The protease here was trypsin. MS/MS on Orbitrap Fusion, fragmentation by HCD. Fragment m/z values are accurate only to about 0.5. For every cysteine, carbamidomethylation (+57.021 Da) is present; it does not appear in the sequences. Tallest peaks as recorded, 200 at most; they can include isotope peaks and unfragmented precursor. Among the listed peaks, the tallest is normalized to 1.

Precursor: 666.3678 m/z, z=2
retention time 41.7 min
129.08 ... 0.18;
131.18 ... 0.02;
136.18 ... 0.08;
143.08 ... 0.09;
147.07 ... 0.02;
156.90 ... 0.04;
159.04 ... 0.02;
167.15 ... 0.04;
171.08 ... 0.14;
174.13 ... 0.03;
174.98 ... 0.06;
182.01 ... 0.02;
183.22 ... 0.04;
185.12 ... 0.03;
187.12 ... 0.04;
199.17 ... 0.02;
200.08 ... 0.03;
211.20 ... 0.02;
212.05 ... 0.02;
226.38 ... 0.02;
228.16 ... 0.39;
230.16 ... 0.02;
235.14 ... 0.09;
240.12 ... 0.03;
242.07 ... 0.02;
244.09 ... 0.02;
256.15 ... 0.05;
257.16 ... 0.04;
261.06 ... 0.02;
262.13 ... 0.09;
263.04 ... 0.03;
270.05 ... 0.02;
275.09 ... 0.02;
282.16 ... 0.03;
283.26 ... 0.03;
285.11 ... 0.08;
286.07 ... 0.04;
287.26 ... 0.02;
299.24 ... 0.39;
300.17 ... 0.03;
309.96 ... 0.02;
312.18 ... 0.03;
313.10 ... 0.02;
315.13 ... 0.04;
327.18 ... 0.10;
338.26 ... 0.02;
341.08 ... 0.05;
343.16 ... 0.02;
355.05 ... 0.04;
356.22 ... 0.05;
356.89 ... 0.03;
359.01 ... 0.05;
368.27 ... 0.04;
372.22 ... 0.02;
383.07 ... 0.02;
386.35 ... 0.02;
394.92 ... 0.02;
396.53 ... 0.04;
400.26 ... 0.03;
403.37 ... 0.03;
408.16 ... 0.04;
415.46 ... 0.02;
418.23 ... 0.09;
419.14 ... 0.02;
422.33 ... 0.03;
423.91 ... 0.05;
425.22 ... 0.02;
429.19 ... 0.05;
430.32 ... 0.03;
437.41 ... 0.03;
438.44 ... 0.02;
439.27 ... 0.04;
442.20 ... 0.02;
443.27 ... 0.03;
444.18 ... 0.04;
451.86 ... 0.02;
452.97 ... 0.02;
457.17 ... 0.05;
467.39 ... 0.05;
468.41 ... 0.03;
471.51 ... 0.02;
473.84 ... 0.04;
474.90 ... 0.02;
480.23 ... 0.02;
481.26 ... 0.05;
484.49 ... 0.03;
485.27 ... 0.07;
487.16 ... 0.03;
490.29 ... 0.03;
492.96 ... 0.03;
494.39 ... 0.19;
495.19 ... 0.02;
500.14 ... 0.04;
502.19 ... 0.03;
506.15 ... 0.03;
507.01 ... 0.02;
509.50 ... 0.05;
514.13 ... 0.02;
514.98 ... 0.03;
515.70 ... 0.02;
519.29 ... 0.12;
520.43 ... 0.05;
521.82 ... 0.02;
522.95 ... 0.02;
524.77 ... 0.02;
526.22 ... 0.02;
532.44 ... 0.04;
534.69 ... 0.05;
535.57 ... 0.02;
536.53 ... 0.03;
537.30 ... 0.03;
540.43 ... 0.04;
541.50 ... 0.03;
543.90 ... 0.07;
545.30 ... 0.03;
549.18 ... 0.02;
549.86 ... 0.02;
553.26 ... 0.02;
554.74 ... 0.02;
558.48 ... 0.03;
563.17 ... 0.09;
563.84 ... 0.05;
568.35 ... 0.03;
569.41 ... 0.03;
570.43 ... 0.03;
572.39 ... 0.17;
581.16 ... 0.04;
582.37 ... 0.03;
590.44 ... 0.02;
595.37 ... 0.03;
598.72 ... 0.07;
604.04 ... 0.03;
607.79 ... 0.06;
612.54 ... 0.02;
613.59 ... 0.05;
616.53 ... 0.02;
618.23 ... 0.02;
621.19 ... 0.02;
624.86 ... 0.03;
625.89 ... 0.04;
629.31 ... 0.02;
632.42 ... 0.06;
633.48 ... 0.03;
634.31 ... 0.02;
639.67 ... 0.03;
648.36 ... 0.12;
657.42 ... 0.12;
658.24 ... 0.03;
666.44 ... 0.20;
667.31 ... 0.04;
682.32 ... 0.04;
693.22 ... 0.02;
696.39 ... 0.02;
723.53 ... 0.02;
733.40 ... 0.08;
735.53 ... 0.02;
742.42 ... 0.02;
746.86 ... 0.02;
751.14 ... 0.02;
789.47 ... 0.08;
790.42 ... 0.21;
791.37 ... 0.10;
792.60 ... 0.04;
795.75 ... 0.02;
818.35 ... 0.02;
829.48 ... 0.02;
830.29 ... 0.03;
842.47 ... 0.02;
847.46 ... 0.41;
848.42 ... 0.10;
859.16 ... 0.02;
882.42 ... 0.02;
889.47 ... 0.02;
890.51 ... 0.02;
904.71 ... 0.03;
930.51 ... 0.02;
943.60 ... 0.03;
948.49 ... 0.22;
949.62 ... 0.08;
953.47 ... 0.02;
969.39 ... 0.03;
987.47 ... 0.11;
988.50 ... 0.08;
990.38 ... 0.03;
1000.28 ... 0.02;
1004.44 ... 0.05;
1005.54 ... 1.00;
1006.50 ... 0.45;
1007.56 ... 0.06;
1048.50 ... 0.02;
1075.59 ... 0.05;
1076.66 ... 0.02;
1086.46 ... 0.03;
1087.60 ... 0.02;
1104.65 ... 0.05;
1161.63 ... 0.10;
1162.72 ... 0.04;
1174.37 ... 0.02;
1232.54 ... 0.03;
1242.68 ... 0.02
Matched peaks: 262.13 (y2); 418.23 (y4); 519.29 (y5); 632.42 (y6); 733.40 (y7); 790.42 (y8); 847.46 (y9); 948.49 (y10); 1005.54 (y11); 1104.65 (y12); 1161.63 (y13); 171.08 (b2); 228.16 (b3); 327.18 (b4); 485.27 (b6); 400.26 (y4-H2O); 829.48 (y9-H2O); 930.51 (y10-H2O); 987.47 (y11-H2O); 494.39 (y11-H2O(2+)); 572.39 (y13-H2O(2+)); 682.32 (b9-H2O); 953.47 (b12-H2O); 143.08 (a2); 299.24 (a4); 356.22 (a5); 657.42 (p-H2O(2+)); 419.14 (y4+i); 520.43 (y5+i); 633.48 (y6+i); 791.37 (y8+i); 848.42 (y9+i); 949.62 (y10+i); 1006.50 (y11+i); 1162.72 (y13+i)
Ranking:
* VAGVGTGGTITGVSR (prob. 99%)
Modified residues: none
Chemical formula: C55H98N18O20
Calculated mass: 1330.7205 Da
Precursor error: +0.4 ppm
Cleavages seen: 11 of 14
Stretches of unproven order: V1-A2, G12-V13, S14-R15